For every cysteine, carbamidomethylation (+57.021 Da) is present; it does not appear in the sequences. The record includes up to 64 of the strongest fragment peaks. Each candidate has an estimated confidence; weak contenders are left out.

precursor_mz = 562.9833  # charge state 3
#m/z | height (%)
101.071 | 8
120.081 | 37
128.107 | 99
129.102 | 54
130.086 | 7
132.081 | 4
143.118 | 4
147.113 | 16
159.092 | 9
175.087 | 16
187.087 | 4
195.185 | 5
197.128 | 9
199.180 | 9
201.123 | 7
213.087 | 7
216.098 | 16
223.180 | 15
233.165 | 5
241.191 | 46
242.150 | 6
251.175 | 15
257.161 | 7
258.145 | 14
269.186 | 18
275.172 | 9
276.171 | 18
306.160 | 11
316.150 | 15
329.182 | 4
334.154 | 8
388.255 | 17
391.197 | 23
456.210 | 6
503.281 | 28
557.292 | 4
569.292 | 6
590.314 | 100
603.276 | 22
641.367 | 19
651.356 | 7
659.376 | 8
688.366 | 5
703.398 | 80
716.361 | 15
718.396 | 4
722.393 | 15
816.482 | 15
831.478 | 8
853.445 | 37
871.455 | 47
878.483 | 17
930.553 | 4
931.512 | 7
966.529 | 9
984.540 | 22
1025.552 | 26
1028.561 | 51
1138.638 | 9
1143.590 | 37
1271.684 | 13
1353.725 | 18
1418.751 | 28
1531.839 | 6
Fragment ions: 147.113: y1 | 275.172: y2 | 388.255: y3 | 503.281: y4 | 590.314: y5 | 703.398: y6 | 816.482: y7 | 931.512: y8 | 1028.561: y9 | 1143.590: y10 | 1271.684: y11 | 1418.751: y12 | 1531.839: y13 | 269.186: b2 | 659.376: b5 | 871.455: b7 | 984.540: b8 | 129.102: y1-18 | 130.086: y1-17 | 257.161: y2-18 | 258.145: y2-17 | 251.175: b2-18 | 641.367: b5-18 | 853.445: b7-18 | 966.529: b8-18 | 128.107: a1 | 241.191: a2 | 201.123: int. LS | 213.087: int. DP | 242.150: int. LQ | 276.171: int. FK | 316.150: int. LSD | 391.197: int. FKD | 456.210: int. KDPD | 101.071: Q immonium | 120.081: F immonium
Candidate peptides: {"[Acetyl]-LLFKDPDILSDLQK": "good"}
Elemental formula: C78H127N17O24
Calculated monoisotopic mass: 1685.9240 Da
Error: +2.4 ppm
Share of listed intensity explained: 77%
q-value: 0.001
Neutral mass: 1685.928 Da
Residues the ladder does not order: none

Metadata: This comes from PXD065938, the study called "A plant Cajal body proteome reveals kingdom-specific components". The material is from Nicotiana benthamiana. Recorded for this sample: material: leaf nuclear fractions and isolated Cajal bodies; extract: fluorescence-activated sorted nuclei and particles, crosslink reversed; method: label-free, Orbitrap Exploris 480, top20 HCD; pooled peak list. The protease used was trypsin. Peaks come from MaxQuant's processed lists, in which most multiply charged fragments are given as 1+.